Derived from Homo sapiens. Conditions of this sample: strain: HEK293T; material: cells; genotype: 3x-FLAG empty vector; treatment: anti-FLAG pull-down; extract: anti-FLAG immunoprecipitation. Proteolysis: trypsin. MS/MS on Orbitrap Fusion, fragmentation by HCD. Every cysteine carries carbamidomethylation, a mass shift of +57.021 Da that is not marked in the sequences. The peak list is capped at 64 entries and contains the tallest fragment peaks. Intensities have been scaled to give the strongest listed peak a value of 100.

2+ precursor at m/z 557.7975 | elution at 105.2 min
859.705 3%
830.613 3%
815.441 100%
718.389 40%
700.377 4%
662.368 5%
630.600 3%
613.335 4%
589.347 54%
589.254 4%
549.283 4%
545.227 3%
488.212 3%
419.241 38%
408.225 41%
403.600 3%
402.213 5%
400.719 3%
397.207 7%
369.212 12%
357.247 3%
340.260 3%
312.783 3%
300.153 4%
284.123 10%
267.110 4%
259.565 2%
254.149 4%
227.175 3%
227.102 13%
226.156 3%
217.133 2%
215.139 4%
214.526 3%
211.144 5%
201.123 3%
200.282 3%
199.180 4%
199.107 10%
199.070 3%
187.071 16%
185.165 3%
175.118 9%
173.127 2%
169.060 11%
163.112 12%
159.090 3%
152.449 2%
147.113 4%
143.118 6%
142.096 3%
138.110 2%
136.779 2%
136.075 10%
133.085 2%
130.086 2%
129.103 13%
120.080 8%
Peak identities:
120.080  imm F
169.060  b2-H2O
175.118  y1
187.071  b2
199.107  int PE-CO
211.144  int LP
227.102  int PE
284.123  int PEG
300.153  b3
369.212  a4
397.207  b4
402.213  y3-NH3
408.225  y7(2+)
419.241  y3
549.283  precursor-NH3(2+)
589.347  y5
700.377  y6-H2O
718.389  y6
815.441  y7
Top hit: EGLPEGIPFR (confidence 99%)
Mods: none | Elemental formula: C51H79N13O15 | Calculated mass: 1113.5819 Da | Intensity explained: 73% | Bond coverage: 6 of 9 | Protein's organism: Homo sapiens | Specificity: one end was not made by the enzyme | Order not shown by the fragments: E1-G2, G6-I7, P8-F9